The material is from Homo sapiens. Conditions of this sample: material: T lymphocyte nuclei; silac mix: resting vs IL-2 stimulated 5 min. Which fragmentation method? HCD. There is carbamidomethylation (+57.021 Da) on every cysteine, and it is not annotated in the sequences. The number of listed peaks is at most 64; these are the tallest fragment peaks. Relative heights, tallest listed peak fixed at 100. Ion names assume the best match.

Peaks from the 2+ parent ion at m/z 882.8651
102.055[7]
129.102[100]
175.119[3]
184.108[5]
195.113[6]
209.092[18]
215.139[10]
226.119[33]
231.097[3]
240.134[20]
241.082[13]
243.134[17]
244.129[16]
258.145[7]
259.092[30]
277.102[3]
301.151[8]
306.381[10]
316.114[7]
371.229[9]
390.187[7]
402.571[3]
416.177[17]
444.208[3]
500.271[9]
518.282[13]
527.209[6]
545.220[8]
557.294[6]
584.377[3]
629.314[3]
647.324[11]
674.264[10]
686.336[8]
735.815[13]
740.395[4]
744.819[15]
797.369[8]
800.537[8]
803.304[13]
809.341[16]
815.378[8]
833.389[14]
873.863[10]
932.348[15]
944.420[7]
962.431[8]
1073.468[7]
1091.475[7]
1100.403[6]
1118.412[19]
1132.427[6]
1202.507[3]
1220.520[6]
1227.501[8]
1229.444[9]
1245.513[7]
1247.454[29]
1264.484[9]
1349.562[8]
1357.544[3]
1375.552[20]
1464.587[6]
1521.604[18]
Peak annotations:
* 277.102 = y2
* 390.187 = y3
* 518.282 = y4
* 647.324 = y5
* 833.389 = y7
* 962.431 = y8
* 1091.475 = y9
* 1220.520 = y10
* 1349.562 = y11
* 1464.587 = y12
* 1521.604 = y13
* 244.129 = b2
* 301.151 = b3
* 416.177 = b4
* 545.220 = b5
* 674.264 = b6
* 803.304 = b7
* 932.348 = b8
* 1118.412 = b10
* 1247.454 = b11
* 1375.552 = b12
* 744.819 = b13++
* 809.341 = b14++
* 259.092 = y2-H2O
* 500.271 = y4-H2O
* 629.314 = y5-H2O
* 815.378 = y7-H2O
* 944.420 = y8-H2O
* 1073.468 = y9-H2O
* 1202.507 = y10-H2O
* 226.119 = b2-H2O
* 527.209 = b5-H2O
* 1100.403 = b10-H2O
* 1229.444 = b11-H2O
* 1357.544 = b12-H2O
* 735.815 = b13-H2O++
* 873.863 = prec-H2O++
* 215.139 = int. LE-CO
* 240.134 = int. EK-H2O
* 243.134 = int. LE
* 258.145 = int. EK
* 316.114 = int. EEG
* 371.229 = int. EKL
* 444.208 = int. GEEK
* 102.055 = E immonium
Candidate: DKGDEEEEGEEKLEE, probability 0.99
PTMs: none
Molecular formula: C70H109N17O36
Precursor mass error: -3.7 ppm
Protein match: Calnexin (CANX, P27824)
Residues: 536-550
Taxon: Homo sapiens